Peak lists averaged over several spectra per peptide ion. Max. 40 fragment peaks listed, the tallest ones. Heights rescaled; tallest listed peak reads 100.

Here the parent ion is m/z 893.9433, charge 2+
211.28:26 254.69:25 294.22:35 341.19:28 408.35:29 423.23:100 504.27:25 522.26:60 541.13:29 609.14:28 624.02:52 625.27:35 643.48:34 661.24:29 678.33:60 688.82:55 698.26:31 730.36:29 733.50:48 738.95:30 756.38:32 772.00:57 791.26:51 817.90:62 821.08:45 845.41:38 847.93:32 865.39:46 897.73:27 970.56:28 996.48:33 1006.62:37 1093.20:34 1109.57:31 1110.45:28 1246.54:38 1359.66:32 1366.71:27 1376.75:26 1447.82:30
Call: PENSIHLTMAGNEVFK, 0.99
Modified residues: none
Calculated mass: 1785.8720 Da
Protein: Beta-ketoacyl-[acyl-carrier-protein] synthase III (fabH, P0A6R0)
Position in protein: 199-214
Species: Escherichia coli
Order taken from the database: E2-N3, T8-N12, E13-V14
Assigned peaks: 294.22: y2 | 341.19: b3 | 504.27: y4-H2O | 522.26: y4 | 541.13: b5 | 624.02: y11^2+ | 661.24: b6-NH3 | 678.33: b6 | 791.26: b7 | 821.08: b15^2+ | 845.41: y15^2+ | 996.48: y9 | 1109.57: y10 | 1246.54: y11 | 1359.66: y12 | 1366.71: a13 | 1376.75: b13-H2O

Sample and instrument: Organism of origin: Escherichia coli. MS2 fragmentation method: HCD. Low-resolution MS/MS; allow 0.5 m/z on fragment masses.